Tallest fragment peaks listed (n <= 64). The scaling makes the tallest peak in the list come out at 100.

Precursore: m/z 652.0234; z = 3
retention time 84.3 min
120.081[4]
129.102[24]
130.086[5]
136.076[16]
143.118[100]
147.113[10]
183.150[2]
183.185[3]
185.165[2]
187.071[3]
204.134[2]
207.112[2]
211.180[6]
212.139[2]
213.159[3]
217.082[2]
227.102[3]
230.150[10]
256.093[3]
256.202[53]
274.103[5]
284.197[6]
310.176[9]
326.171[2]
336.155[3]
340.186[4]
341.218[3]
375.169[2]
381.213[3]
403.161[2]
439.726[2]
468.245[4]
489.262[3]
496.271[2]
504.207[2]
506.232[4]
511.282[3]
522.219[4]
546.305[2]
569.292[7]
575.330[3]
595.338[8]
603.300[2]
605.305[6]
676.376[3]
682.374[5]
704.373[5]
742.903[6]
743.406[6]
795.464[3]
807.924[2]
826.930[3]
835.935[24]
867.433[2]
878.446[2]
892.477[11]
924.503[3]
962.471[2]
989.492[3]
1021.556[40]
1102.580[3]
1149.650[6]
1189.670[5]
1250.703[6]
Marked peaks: y1+ 147.113; y2+ 310.176; y3+ 381.213; y4+ 468.245; y5+ 569.292; y6+ 682.374; y7+ 795.464; y8+ 924.503; y9+ 1021.556; y9++ 511.282; y10+ 1149.650; y10++ 575.330; y11+ 1250.703; y13++ 742.903; y15++ 835.935; y16++ 892.477; b2+ 284.197; b3+ 341.218; y1-H2O+ 129.102; y1-NH3+ 130.086; y15-H2O++ 826.930; a1+ 143.118; a2+ 256.202; internal GE 187.071; internal TK-H2O 212.139; internal ES 217.082; internal PE 227.102; internal TK 230.150; internal GES-H2O 256.093; internal GES 274.103; internal SFT 336.155; internal PEI 340.186; imm(F) 120.081; imm(Y) 136.076; y13++ 13C 743.406
Suggested sequence: [Carbamidomethyl]-LLGESFTKPEIITSAYK (highly likely, 85%)
Modifications: carbamidomethylation on the N-terminus
Chemical formula: C90H144N20O28
Error: +1.3 ppm
Share of listed intensity explained: 82%
Protein: Kinesin-like protein KIF20B isoform X1 (LOC113499871, A0A7E5W7P1)
Order taken from the database: S5-F6

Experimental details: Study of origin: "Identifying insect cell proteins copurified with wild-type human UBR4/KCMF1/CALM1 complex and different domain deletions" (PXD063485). Sample from Trichoplusia ni. Conditions of this sample: strain: High Five cells; material: purified recombinant human UBR4/KCMF1/CALM1 complex with copurified insect proteins; extract: HisTrap affinity and size-exclusion purification. Protease used: trypsin. Fragmentation: HCD; instrument: Orbitrap Exploris 480.